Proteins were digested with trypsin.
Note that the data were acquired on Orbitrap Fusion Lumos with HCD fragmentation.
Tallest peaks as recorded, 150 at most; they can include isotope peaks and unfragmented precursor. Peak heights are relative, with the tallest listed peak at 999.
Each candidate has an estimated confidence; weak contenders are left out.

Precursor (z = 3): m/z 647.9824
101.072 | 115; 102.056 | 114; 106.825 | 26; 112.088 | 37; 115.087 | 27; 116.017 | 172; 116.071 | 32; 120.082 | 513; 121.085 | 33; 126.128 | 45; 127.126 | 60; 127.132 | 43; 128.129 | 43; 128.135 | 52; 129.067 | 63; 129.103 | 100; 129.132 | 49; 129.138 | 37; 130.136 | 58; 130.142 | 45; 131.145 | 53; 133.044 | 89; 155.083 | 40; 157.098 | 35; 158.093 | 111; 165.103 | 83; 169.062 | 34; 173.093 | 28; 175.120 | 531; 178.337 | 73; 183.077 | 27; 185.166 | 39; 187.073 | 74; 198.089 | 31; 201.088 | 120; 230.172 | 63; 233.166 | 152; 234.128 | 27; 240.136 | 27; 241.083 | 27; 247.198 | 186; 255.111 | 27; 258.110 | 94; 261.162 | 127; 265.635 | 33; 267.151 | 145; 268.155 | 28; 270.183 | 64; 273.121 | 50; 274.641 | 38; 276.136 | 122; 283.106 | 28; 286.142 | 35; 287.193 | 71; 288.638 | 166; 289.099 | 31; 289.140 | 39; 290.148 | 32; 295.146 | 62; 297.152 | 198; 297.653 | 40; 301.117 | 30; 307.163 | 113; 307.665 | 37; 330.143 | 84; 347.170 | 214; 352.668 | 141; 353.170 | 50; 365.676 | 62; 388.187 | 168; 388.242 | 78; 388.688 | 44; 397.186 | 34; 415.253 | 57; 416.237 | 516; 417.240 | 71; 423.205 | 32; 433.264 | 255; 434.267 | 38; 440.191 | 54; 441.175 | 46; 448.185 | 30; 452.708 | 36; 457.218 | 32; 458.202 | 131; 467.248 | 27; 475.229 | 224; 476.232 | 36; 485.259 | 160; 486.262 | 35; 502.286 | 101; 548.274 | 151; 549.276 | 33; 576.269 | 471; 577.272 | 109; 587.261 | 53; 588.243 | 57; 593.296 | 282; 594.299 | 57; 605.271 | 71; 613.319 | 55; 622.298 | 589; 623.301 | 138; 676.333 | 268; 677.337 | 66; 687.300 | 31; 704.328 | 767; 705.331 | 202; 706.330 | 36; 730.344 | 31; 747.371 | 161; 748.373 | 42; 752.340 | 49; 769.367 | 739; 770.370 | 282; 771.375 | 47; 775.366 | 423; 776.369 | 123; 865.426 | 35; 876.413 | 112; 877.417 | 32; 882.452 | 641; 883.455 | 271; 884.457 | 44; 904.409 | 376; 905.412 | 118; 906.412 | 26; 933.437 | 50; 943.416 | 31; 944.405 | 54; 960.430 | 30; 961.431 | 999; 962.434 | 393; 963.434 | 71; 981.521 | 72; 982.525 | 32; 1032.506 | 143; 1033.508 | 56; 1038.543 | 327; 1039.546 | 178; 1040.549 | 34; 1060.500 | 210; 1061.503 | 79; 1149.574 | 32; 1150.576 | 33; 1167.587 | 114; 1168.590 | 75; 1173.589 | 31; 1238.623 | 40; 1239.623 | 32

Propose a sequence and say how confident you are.
(+229.16)-GEC(+57.02)QAEGVLFFQGDR, confident

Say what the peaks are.
101.072: immonium Q
102.056: immonium E
112.088: immonium R-NH3
120.082: immonium F
121.085: immonium F isotope
126.128: reporter ion
127.126: reporter ion
127.132: reporter ion
128.129: reporter ion
128.135: reporter ion
129.103: internal-GV-CO
129.132: reporter ion
129.138: reporter ion
130.136: reporter ion
130.142: reporter ion
131.145: reporter ion
133.044: immonium C(cam)
157.098: internal-GV
158.093: y1-NH3
169.062: internal-EG-H2O
173.093: internal-AE-CO
175.120: y1
183.077: internal-AE-H2O
187.073: internal-EG
201.088: internal-AE
230.172: tag ion
233.166: internal-LF-CO
258.110: internal-AEG
261.162: internal-LF
267.151: internal-FF-CO
268.155: internal-FF-CO isotope
270.183: internal-GVL
273.121: y2-NH3
276.136: internal-FQ
286.142: internal-EGV
287.193: b1
289.099: internal-C(+57.02)Q
290.148: y2
295.146: internal-FF
301.117: internal-QGD
330.143: y3-NH3
347.170: y3
388.242: a2
416.237: b2
417.240: b2 isotope
423.205: internal-FFQ
448.185: internal-FQGD
457.218: y4-H2O
458.202: y4-NH3
475.229: y4
476.232: y4 isotope
548.274: a3
549.276: a3 isotope
576.269: b3
577.272: b3 isotope
605.271: y5-NH3
622.298: y5
623.301: y5 isotope
676.333: a4
677.337: a4 isotope
687.300: b4-NH3
704.328: b4
705.331: b4 isotope
706.330: b4 2nd isotope
747.371: a5
748.373: a5 isotope
752.340: y6-NH3
769.367: y6
770.370: y6 isotope
771.375: y6 2nd isotope
775.366: b5
776.369: b5 isotope
865.426: y7-NH3
876.413: a6
877.417: a6 isotope
882.452: y7
883.455: y7 isotope
884.457: y7 2nd isotope
904.409: b6
905.412: b6 isotope
906.412: b6 2nd isotope
933.437: a7
943.416: b7-H2O
944.405: b7-NH3
961.431: b7
962.434: b7 isotope
963.434: b7 2nd isotope
981.521: y8
982.525: y8 isotope
1032.506: a8
1033.508: a8 isotope
1038.543: y9
1039.546: y9 isotope
1040.549: y9 2nd isotope
1060.500: b8
1061.503: b8 isotope
1149.574: y10-H2O
1150.576: y10-H2O isotope
1167.587: y10
1168.590: y10 isotope
1173.589: b9
1238.623: y11
1239.623: y11 isotope

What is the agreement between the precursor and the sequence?
Compared with the calculated m/z (647.9824), the error amounts to 0.0 ppm.

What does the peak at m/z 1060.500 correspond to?
The signal at m/z 1060.500 corresponds to b8, namely the first 8 residues (GECQAEGV), charge 1+.

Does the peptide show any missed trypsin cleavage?
Zero.

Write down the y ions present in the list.
y1, y2, y3, y4, y5, y6, y7, y8, y9, y10 and y11.